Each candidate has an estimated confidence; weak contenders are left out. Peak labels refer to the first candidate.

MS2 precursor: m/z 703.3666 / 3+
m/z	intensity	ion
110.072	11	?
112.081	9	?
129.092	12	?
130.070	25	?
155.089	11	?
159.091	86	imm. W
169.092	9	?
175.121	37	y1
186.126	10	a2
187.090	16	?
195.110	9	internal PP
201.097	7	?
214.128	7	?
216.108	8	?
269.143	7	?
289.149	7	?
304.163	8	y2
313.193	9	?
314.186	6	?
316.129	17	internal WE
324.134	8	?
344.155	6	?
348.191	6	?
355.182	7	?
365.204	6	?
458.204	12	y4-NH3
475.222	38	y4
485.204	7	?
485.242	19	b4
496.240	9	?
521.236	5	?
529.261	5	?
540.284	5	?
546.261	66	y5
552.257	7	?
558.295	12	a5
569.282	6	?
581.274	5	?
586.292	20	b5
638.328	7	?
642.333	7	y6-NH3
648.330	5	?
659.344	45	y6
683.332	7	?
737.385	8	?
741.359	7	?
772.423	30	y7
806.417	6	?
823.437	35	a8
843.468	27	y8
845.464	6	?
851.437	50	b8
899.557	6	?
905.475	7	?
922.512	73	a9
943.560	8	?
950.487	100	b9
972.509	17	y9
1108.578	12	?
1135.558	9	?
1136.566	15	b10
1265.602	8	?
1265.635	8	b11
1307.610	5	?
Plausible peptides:
1. NVDRTPPAVWEALLAGNER, 99%
Modifications: none | Elemental formula: C92H146N28O29 | Source protein: Carbonic anhydrase (Cgl2670, Q8NMA8) | Protein's organism: Corynebacterium glutamicum | Precursor neutral mass: 2107.078 Da

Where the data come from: The origin of the sample is Corynebacterium glutamicum ATCC 13032. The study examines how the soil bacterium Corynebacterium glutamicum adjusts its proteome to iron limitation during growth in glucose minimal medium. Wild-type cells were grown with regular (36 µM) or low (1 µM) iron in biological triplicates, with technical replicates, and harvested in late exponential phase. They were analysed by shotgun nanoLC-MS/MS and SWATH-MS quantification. Cells disrupted by bead beating; soluble proteins digested in solution with trypsin; ultrafiltered through a 10 kDa filter; nanoLC-MS/MS shotgun (DDA) and SWATH-MS on a TripleTOF 6600. The sample: strain: ATCC 13032; genotype: wild type; material: cells; medium: glucose minimal medium; time: late exponential phase; treatment: regular iron; dose: 36 µM iron. Peptides were generated by digestion with trypsin. MS used: TripleTOF 6600.